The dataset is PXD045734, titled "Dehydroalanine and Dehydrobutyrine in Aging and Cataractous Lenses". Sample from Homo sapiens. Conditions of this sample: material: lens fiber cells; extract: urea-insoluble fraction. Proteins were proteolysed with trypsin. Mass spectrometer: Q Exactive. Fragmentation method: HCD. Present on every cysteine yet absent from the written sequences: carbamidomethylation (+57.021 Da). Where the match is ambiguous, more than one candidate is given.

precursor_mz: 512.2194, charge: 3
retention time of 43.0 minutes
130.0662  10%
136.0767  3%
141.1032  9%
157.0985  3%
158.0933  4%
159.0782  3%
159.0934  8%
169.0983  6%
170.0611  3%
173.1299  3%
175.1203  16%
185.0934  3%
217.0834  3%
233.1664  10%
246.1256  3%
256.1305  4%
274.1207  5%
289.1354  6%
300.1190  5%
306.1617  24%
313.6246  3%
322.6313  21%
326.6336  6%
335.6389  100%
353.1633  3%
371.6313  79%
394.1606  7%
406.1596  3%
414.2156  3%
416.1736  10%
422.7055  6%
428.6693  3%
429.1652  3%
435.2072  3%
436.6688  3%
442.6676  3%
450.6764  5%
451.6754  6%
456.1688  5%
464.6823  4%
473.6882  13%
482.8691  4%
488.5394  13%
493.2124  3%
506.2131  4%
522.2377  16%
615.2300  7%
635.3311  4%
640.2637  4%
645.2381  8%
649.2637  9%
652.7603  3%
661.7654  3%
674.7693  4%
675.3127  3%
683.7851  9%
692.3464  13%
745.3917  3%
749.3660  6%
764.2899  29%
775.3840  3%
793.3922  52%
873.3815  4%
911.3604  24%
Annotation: y1 +R = 175.1203, y2 +M = 306.1617, y3 +E = 435.2072, y4 +S = 522.2377, y6 +GL = 692.3464, y7 +T = 793.3922, y8++ +D[Cation:K] = 473.6882, y10++ +WF = 640.2637, y11++ +S = 683.7851, y12+++ +P = 488.5394, b2 +AP = 169.0983, b3 +S = 256.1305, y1-NH3 = 158.0933, y2-NH3 = 289.1354, y6-NH3 = 675.3127, y7-H2O = 775.3840, y8-H2O++ = 464.6823, y11-H2O++ = 674.7693, a2 = 141.1032, prec-H2O+++ = 506.2131, Imm-W = 159.0934
Leading candidate: APSWFDTGLSEMR with a potassium ion in place of a proton (+37.956 Da) (unlocalised), probability 0.90
Precursor neutral mass: 1533.636 Da